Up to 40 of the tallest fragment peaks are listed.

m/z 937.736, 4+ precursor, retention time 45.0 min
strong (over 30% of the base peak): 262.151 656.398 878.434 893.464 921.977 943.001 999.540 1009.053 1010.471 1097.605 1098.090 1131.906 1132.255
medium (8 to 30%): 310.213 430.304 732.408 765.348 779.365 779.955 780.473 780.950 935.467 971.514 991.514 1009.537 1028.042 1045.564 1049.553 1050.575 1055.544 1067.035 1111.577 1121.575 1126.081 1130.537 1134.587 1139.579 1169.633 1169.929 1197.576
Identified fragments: 430.304: y4, 656.398: y6 +PE, 893.464: y17^2+, 943.001: y18^2+ +V, 999.540: y19^2+ +I, 1097.605: y21^2+ +PV, 1010.471: b8, 310.213: internal PVI
Peptide candidates:
  [+57.0215]-ELLTEFGYKGEETPVIVGSALC[+57.0215]ALEGRDPELGLK 5%
  ELLTEFGYKGE[+57.0215]ETPVIVGSALC[+57.0215]ALEGRDPELGLK 5%
  ELLTEFGYKGEE[+57.0215]TPVIVGSALC[+57.0215]ALEGRDPELGLK 5%
  ELLTE[+57.0215]FGYKGEETPVIVGSALC[+57.0215]ALEGRDPELGLK 5%
Observed mass: 3746.915 Da

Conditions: Source organism: Homo sapiens. The study seeks proteins that interact with the histone demethylase PHF2 in liver cancer cells. HepG2 cells expressing Flag/SBP-tagged PHF2 were lysed, and PHF2 complexes were pulled down with either anti-Flag or streptavidin affinity beads, then identified by LC-MS/MS. Conditions of this sample: strain: HepG2; material: cells; genotype: overexpression of Flag/SBP-tagged PHF2; extract: streptavidin affinity pull-down; treatment: bait: Flag/SBP-PHF2. For digestion, trypsin was used. The fragmentation method was HCD, and the measurements were made on Q Exactive.